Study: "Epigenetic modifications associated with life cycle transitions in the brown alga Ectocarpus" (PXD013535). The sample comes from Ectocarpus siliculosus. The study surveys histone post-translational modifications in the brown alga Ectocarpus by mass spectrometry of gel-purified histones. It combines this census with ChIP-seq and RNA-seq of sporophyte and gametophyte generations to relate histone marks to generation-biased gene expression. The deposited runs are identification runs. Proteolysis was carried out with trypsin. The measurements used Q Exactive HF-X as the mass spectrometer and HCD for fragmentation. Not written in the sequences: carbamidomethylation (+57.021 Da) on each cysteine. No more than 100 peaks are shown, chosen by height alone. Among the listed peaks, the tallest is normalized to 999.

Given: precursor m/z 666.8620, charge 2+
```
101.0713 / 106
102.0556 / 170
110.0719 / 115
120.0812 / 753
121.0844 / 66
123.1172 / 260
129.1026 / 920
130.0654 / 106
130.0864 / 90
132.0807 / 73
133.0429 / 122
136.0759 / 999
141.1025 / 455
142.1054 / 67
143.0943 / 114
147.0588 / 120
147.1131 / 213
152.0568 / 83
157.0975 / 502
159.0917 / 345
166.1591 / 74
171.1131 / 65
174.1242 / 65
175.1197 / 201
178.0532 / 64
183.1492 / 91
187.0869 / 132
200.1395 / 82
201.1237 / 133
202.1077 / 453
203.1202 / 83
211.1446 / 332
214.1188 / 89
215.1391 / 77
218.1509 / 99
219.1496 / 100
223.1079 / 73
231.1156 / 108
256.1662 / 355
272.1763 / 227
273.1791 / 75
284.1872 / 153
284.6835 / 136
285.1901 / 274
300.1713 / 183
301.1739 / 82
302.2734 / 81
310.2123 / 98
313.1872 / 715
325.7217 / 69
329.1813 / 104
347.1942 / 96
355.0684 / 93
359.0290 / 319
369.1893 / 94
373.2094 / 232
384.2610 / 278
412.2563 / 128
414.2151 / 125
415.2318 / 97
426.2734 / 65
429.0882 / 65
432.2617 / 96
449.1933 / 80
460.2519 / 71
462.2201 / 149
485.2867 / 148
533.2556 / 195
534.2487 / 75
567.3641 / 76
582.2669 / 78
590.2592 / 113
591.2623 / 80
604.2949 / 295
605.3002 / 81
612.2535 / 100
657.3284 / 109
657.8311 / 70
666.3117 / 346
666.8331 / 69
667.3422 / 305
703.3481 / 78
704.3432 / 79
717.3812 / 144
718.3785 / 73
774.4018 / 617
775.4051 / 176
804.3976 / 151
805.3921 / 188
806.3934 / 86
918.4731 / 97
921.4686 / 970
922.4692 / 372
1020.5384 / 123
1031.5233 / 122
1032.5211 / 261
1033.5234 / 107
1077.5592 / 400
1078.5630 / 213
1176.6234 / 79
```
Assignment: GVVGVFGLAADEAK
Match confidence: firm
Formula: C60H97N15O19 | Monoisotopic mass: 1331.7085 Da | Error: +0.7 ppm | Explained intensity: 47% | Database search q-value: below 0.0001 | From protein: Uncharacterized protein (Esi_0010_0114, D8LC15) | Location: 62-75 | Taxon: Ectocarpus siliculosus | Measured neutral mass: 1331.709 Da | Order taken from the database: G1-V2
Peak labels:
| m/z | ion |
|---|---|
| 102.0556 | imm E |
| 120.0812 | imm F |
| 121.0844 | imm F 13C |
| 129.1026 | a2 |
| 130.0864 | y1-NH3 |
| 147.1131 | y1 |
| 157.0975 | b2 |
| 171.1131 | internal GL |
| 200.1395 | y2-H2O |
| 201.1237 | y2-NH3 |
| 218.1509 | y2 |
| 256.1662 | b3 |
| 285.1901 | a4 |
| 313.1872 | b4 |
| 329.1813 | y3-H2O |
| 347.1942 | y3 |
| 384.2610 | a5 |
| 412.2563 | b5 |
| 462.2201 | y4 |
| 533.2556 | y5 |
| 604.2949 | y6 |
| 605.3002 | y6 13C |
| 717.3812 | y7 |
| 718.3785 | y7 13C |
| 774.4018 | y8 |
| 775.4051 | y8 13C |
| 921.4686 | y9 |
| 922.4692 | y9 13C |
| 1020.5384 | y10 |
| 1077.5592 | y11 |
| 1078.5630 | y11 13C |
| 1176.6234 | y12 |